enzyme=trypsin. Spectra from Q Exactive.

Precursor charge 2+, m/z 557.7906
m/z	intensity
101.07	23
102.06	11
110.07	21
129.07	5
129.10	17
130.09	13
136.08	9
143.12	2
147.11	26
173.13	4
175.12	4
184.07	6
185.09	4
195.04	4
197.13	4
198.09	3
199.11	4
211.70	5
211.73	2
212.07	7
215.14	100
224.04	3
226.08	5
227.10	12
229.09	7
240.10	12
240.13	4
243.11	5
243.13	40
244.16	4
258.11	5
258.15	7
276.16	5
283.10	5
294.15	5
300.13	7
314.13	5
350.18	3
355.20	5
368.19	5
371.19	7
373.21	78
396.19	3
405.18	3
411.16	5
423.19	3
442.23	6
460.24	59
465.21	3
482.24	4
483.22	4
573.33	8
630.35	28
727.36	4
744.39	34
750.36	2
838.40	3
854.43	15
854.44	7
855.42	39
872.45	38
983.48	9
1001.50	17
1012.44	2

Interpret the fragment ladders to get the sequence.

The precursor sits at m/z 557.7906 with charge 2+, so the neutral mass is 1113.567 Da.

Stepping through the y ions from the C-terminus, beginning from water plus a proton (19.018):
y1 147.11: +128.09 = K
y2 276.16: +129.05 = E
y3 373.21: +97.05 = P
y4 460.24: +87.03 = S
y5 573.33: +113.09 = L/I
y6 630.35: +57.02 = G
y7 744.39: +114.04 = N
y8 872.45: +128.06 = Q
y9 1001.50: +129.05 = E
Final y -> MH+: 113.07 = L/I

b series | from N-terminus | start H+ (1.007):
b2 243.13: +242.12 = a gap that may be E + L/I, or K + N (this step gives no order)
b3 371.19: +128.06 = Q

LEQNGLSPEK matches; calculated mass 1113.567 Da. These steps cannot tell L from I.

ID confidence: almost certain
Ions assigned: 215.14 a2, 373.21 y3, 460.24 y4, 243.13 b2, 855.42 y8-NH3, 872.45 y8, 744.39 y7, 630.35 y6, 147.11 y1, 101.07 Q immonium, 129.10 y1-H2O, 1001.50 y9, 130.09 y1-NH3, 227.10 internal PE, 240.10 internal EQ-H2O, 102.06 E immonium, 983.48 y9-H2O, 573.33 y5, 300.13 internal QNG, 371.19 b3, 258.15 y2-H2O, 854.44 y8-H2O, 442.23 y4-H2O, 243.11 internal QN, 276.16 y2, 258.11 internal EQ, 314.13 internal SPE, 355.20 y3-H2O, 185.09 internal SP, 727.36 y7-NH3, 199.11 internal PE-CO